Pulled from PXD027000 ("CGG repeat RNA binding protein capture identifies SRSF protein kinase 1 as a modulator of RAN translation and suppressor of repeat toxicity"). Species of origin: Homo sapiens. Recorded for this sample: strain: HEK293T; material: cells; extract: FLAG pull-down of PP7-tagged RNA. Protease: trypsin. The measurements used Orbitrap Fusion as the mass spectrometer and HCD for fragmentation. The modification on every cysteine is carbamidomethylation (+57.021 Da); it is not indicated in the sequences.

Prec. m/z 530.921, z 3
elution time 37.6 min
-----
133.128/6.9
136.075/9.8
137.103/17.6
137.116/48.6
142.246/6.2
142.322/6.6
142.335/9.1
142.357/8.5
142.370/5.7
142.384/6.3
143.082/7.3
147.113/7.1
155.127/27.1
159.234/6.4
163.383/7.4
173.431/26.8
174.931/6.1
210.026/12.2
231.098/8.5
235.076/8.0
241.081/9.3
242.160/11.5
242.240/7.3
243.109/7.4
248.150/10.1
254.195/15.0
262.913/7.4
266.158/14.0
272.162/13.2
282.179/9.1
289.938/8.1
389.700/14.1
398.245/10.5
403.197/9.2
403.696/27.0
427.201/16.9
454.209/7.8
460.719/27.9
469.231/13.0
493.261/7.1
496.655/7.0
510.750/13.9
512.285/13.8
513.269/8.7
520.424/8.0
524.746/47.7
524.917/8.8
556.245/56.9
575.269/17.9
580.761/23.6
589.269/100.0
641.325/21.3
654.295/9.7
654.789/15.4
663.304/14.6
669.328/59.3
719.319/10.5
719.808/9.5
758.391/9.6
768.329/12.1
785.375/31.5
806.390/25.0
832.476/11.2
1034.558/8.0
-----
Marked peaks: 155.127 y1, 785.375 y6, 427.201 b3, 556.245 b4, 669.328 b5, 806.390 b6, 403.696 b6²⁺, 460.719 b7²⁺, 524.746 b8²⁺, 589.269 b9²⁺, 654.789 b10²⁺, 137.116 y1-H2O, 266.158 y2-NH3, 654.295 y5-NH3, 580.761 b9-NH3²⁺, 524.917 p-H2O³⁺, 243.109 int(NQ)
Best hit: R[Label:13C(6)15N(4)]MEELHNQEMQK[Label:13C(6)15N(2)], probability 0.99
Modified residues: a heavy SILAC label on R1 and a heavy SILAC label on K12 | Chemical formula: C51[13C]12H105N15[15N]6O22S2 | Calculated monoisotopic mass: 1589.7409 Da | Matched intensity: 53% | Cleavages seen: 9 of 11 | Source protein: Splicing factor, proline- and glutamine-rich (SFPQ, P23246) | Location: 548-559 | Organism: Homo sapiens